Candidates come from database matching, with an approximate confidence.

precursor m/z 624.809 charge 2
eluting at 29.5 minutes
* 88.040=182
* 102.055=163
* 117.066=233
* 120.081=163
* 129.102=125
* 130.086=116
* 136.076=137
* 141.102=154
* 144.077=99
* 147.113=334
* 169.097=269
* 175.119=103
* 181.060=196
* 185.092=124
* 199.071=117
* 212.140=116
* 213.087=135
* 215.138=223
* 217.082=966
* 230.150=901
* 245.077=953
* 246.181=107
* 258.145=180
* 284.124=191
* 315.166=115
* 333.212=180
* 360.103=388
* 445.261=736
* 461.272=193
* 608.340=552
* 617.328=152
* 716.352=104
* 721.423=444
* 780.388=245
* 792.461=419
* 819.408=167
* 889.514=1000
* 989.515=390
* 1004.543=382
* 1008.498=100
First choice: DEDPALFQSVK (confidence 99%)
Mods: none
Chemical formula: C55H85N13O20
Explained intensity: 71%
Backbone bonds with an ion: 9 of 10
From protein: Phosphatidylinositol transfer protein beta isoform (PITPNB, P48739)
Location: 157-167
Organism: Homo sapiens
Order not fixed by the main ion series: D1-E2
Fragment assignments:
88.040  a_1+
102.055  imm. E
120.081  imm. F
129.102  y_1-H2O+
130.086  y_1-NH3+
141.102  int. PA-CO
147.113  y_1+
169.097  int. PA
185.092  int. DP-CO
213.087  int. DP
217.082  a_2+
245.077  b_2+
246.181  y_2+
284.124  int. DPA
315.166  int. QSV
333.212  y_3+
360.103  b_3+
445.261  y_8++
461.272  y_4+
608.340  y_5+
721.423  y_6+
792.461  y_7+
889.514  y_8+
1004.543  y_9+

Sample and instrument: Species: Homo sapiens. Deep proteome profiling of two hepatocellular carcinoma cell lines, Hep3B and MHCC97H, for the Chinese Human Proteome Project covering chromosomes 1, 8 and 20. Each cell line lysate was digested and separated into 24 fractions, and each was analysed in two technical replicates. Sample conditions: run type: fraction series; strain: Hep3B; material: cells; health: hepatocellular carcinoma; method: Q Exactive, data-dependent LC-MS/MS; fraction: fraction 20. Fragmentation method: HCD.